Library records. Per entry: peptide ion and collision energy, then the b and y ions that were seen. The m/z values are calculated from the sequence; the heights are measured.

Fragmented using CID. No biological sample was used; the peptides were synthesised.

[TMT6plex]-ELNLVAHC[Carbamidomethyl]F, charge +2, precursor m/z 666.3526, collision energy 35
869.53 | 999 (b6+)
583.81 | 839 (b8++)
798.49 | 569 (b5+)
503.80 | 460 (b7++)
463.18 | 280 (y3+)
1006.59 | 240 (b7+)
699.42 | 230 (b4+)
326.12 | 190 (y2+)
534.21 | 190 (y4+)
586.34 | 80 (b3+)
633.28 | 50 (y5+)
359.21 | 30 (b1+)
472.30 | 20 (b2+)
746.37 | 20 (y6+)
973.49 | 20 (y8+)
860.41 | 10 (y7+)

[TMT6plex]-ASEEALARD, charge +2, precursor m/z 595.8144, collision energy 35
529.30 | 999 (b8++)
717.36 | 599 (b5+)
646.32 | 539 (b4+)
545.30 | 529 (y5+)
830.45 | 500 (b6+)
901.48 | 310 (b7+)
517.28 | 280 (b3+)
674.35 | 280 (y6+)
890.42 | 270 (y8+)
273.16 | 200 (y5++)
301.21 | 90 (b1+)
803.39 | 70 (y7+)
388.24 | 60 (b2+)
474.27 | 50 (y4+)
361.18 | 30 (y3+)
290.15 | 20 (y2+)

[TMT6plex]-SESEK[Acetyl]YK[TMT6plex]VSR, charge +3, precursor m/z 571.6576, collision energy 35
676.88 | 999 (b7++)
769.93 | 959 (b9++)
526.33 | 799 (y6++)
634.36 | 719 (y8++)
726.41 | 699 (b8++)
662.32 | 509 (b4+)
698.89 | 420 (y9++)
446.24 | 310 (b2+)
718.48 | 200 (y4+)
832.42 | 160 (b5+)
175.12 | 140 (y1+)
533.28 | 140 (b3+)
359.74 | 120 (y4++)
441.27 | 90 (y5++)
317.20 | 80 (b1+)
361.22 | 70 (y3+)
416.72 | 60 (b5++)
262.15 | 50 (y2+)
590.85 | 50 (y7++)
881.54 | 50 (y5+)
995.49 | 50 (b6+)
498.25 | 40 (b6++)

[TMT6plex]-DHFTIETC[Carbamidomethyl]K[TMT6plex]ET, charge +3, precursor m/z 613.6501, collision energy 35
486.75 | 999 (b6++)
867.44 | 768 (y5+)
766.40 | 692 (y4+)
365.69 | 653 (b4++)
537.28 | 461 (b7++)
730.37 | 384 (b4+)
795.92 | 346 (b9++)
996.49 | 346 (y6+)
422.23 | 307 (b5++)
482.26 | 307 (b2+)
843.46 | 307 (b5+)
606.37 | 269 (y3+)
434.23 | 231 (y5++)
972.50 | 231 (b6+)
629.32 | 192 (b3+)
555.29 | 154 (y7++)
315.17 | 77 (b3++)
345.20 | 77 (b1+)
383.70 | 77 (y4++)
498.75 | 77 (y6++)
1109.57 | 77 (y7+)
617.29 | 38 (b8++)
679.35 | 38 (y9++)
860.44 | 38 (b10++)
1073.55 | 38 (b7+)

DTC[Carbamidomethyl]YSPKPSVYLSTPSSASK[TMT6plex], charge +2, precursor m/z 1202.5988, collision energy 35
993.54 | 999 (y8+)
805.46 | 889 (y6+)
1269.69 | 500 (y10+)
1135.51 | 340 (b10+)
1106.63 | 330 (y9+)
906.51 | 280 (y7+)
1411.66 | 280 (b12+)
1298.57 | 270 (b11+)
1014.96 | 240 (b19++)
728.40 | 200 (y12++)
376.28 | 160 (y1+)
1036.44 | 150 (b9+)
1552.84 | 150 (y13+)
1599.74 | 150 (b14+)
463.31 | 120 (y2+)
1014.55 | 110 (y17++)
1498.69 | 110 (b13+)
1145.09 | 100 (y19++)
621.38 | 90 (y4+)
534.34 | 80 (y3+)
852.36 | 80 (b7+)
1368.76 | 80 (y11+)
1455.79 | 80 (y12+)
749.85 | 60 (b13++)
708.41 | 50 (y5+)
377.11 | 40 (b3+)
933.01 | 40 (y16++)
949.41 | 40 (b8+)
971.45 | 40 (b18++)
568.26 | 20 (b10++)
627.21 | 20 (b5+)
684.88 | 20 (y11++)
800.37 | 20 (b14++)
840.97 | 20 (y14++)
889.50 | 20 (y15++)
1870.85 | 20 (b17+)
1941.89 | 20 (b18+)
540.18 | 10 (b4+)
649.79 | 10 (b11++)
706.33 | 10 (b12++)
724.26 | 10 (b6+)
776.92 | 10 (y13++)
892.41 | 10 (b16++)
1094.56 | 10 (y18++)
1783.82 | 10 (b16+)

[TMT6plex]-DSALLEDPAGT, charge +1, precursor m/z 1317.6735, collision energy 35
973.48 | 999 (y10+)
858.48 | 220 (b6+)
616.35 | 170 (b4+)
729.43 | 140 (b5+)
503.27 | 100 (b3+)
432.23 | 40 (b2+)
589.25 | 30 (y6+)
1198.62 | 30 (b10+)
1070.56 | 20 (b8+)
1141.59 | 20 (b9+)
702.33 | 10 (y7+)